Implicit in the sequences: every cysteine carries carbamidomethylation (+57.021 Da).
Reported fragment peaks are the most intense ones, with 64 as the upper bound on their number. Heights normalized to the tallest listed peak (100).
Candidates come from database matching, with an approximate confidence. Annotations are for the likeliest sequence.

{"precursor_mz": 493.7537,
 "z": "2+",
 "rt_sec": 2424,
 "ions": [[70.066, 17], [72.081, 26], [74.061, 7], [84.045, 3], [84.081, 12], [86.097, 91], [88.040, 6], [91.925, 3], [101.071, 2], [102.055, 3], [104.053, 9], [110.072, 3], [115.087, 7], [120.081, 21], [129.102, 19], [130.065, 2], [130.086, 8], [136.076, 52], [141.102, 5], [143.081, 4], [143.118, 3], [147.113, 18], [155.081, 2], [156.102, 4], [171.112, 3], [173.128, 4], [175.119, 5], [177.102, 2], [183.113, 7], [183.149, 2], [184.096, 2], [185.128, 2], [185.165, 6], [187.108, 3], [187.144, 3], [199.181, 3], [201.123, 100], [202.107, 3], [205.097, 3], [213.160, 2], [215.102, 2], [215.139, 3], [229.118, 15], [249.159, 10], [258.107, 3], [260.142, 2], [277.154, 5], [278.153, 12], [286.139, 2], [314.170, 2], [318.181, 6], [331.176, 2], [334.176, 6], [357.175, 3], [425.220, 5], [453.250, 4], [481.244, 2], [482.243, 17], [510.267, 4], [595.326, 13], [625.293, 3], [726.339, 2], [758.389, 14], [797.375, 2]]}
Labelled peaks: y1 = 147.113; y2 = 278.153; y3 = 425.220; y4 = 482.243; y5 = 595.326; y6 = 758.389; b2 = 229.118; y1-H2O = 129.102; y1-NH3 = 130.086; y2-H2O = 260.142; a1 = 88.040; a2 = 201.123; LG-CO internal = 143.118; LG internal = 171.112; GF-CO internal = 177.102; GF internal = 205.097; LY-CO internal = 249.159; LY internal = 277.154; LGF internal = 318.181; YLG internal = 334.176; YLGF internal = 481.244; immonium K-NH3 = 84.081; immonium L/I = 86.097; immonium M = 104.053; immonium F = 120.081; immonium Y = 136.076
Sequence: DLYLGFMK
Confidence in the match: high, 99%
Precursor error: -1.5 ppm; Cleavages seen: 6 of 7; Organism: Acetivibrio thermocellus; Observed mass: 985.493 Da

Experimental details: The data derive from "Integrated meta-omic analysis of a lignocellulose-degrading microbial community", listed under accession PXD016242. Sample conditions: organism: SEM1b microbial consortium (Ruminiclostridium thermocellum, Coprothermobacter proteolyticus, Methanothermobacter thermautotrophicus and others); material: cells from culture; medium: spruce cellulose medium; time: 13 h. For digestion, trypsin was used. Spectra were acquired by HCD fragmentation; the instrument was Q Exactive.